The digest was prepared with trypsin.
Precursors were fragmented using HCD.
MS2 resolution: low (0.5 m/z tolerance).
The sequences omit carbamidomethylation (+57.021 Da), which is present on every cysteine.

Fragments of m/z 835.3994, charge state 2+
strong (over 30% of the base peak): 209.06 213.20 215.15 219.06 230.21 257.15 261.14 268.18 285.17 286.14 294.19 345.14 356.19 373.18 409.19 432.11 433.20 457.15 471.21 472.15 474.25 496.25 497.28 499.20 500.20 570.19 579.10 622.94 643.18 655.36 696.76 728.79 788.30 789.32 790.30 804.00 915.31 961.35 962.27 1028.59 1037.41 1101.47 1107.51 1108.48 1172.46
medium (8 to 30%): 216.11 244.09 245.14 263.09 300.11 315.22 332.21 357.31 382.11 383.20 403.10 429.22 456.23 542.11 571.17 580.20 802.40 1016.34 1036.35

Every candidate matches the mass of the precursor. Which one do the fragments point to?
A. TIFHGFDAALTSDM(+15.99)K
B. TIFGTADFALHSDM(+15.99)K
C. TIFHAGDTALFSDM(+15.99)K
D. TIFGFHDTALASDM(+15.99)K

Option C, TIFHAGDTALFSDM(+15.99)K. Matched fragment ions of the b and y series: 6 for A, 6 for B, 8 for C and 5 for D.

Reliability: 99%
Peak identities:
294.19,y2
409.19,y3
496.25,y4
643.18,y5
215.15,b2
499.20,b4
570.19,b5